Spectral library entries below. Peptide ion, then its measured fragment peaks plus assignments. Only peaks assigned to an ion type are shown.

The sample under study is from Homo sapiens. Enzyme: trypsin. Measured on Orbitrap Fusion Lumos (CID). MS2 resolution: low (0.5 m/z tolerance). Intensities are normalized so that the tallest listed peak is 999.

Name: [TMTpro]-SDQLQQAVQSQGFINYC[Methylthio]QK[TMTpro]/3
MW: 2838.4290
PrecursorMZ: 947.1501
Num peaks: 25
451.4 413 y1+
579.3 226 y2+
695.6 183 b10++
728.4 581 y3+
729.3 163 y3+ 13C
748.5 216 b4+
759.5 206 b11++
769.4 185 y10++
788.0 708 b12++
861.3 181 b13++
883.1 355 y12++
891.3 182 y4+
918.1 500 b14++
1004.5 379 b6+
1005.5 999 y5+
1006.5 163 y5+ 13C
1056.7 906 b16++
1118.5 371 y6+
1131.3 201 b17++
1174.6 520 b8+
1175.4 172 b8+ 13C
1265.7 152 y7+
1322.6 155 y8+
1323.6 130 y8+ 13C
1389.7 158 b10+
Estimated probability: 0.99

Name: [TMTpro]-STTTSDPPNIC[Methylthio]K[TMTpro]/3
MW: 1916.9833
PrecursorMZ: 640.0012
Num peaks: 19
451.3 195 y1+
462.9 93 y5++
498.1 94 b7++
511.3 878 y6++
568.7 103 y7++
600.3 644 y2+
601.4 102 y2+ 13C
603.6 128 b9++ or y8-H2O++
612.4 54 y8++
634.0 195 p-H2O+++
660.0 999 b10++
734.6 170 b11++
782.4 55 b5+
827.6 90 y4+
828.5 47 y4+ 13C
897.4 596 b6+
898.4 159 b6+ 13C
924.4 79 y5+
1118.6 106 y7-H2O+
Estimated probability: 0.99

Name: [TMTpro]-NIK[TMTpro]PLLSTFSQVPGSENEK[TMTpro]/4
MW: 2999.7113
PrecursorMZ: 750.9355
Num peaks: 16
451.3 153 y1+
452.3 35 y1+ 13C
482.7 89 b3++
532.7 458 y7++
580.3 31 y2+
644.6 88 b6++
646.5 590 y9++
694.4 54 y3+
910.4 26 y5+
919.6 248 b11++
969.1 999 b12++
1047.6 89 y7-NH3+
1048.5 35 y7-NH3+ 13C
1064.5 375 y7+
1065.5 144 y7+ 13C
1154.3 28 b16++
Estimated probability: 0.99

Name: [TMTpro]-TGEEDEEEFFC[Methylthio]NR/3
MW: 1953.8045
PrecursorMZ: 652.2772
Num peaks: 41
289.1 100 y2+
406.2 102 b1+
421.1 62 y3-NH3+
438.1 758 y3+
439.1 107 y3+ 13C
474.4 44 b6-H2O++
483.2 302 b6++
495.7 40 y7++
538.9 106 b7-H2O++
547.9 684 b7++
568.2 95 y4-NH3+
585.2 870 y4+
586.2 175 y4+ 13C
592.4 198 b3+
603.3 147 b8-H2O++
612.4 839 b8++
617.7 53 y9++
676.8 74 b9-H2O++
685.9 999 b9++
715.2 87 y5-NH3+
721.4 334 b4+
722.3 60 b4+ 13C
732.3 756 y5+
733.3 179 y5+ 13C
750.4 53 b10-H2O++
759.5 639 b10++
834.0 134 b11++
836.3 274 b5+
837.4 48 b5+ 13C
844.3 67 y6-NH3+
861.3 303 y6+
862.3 61 y6+ 13C
965.4 333 b6+
966.4 65 b6+ 13C
990.3 102 y7+
991.4 45 y7+ 13C
1094.4 100 b7+
1095.4 39 b7+ 13C
1223.5 293 b8+
1224.5 83 b8+ 13C
1370.6 42 b9+
Estimated probability: 0.99

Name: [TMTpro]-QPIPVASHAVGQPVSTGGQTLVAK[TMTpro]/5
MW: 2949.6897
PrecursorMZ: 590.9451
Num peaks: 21
265.7 74 b2++
311.4 112 y3++
322.3 641 b3++
418.3 125 y5++
433.3 368 b1+
451.3 777 y1+
452.3 83 y1+ 13C
522.4 999 y2+
523.3 226 y2+ 13C
539.3 151 y8++
621.4 452 y3+
622.4 87 y3+ 13C
633.5 525 y10++
643.4 184 b3+
653.0 490 b10++
731.5 78 y12++
745.6 868 b12++
770.4 839 y21+++
835.4 97 y5+
1020.6 160 y7+
1021.6 129 y7+ 13C
Estimated probability: 0.99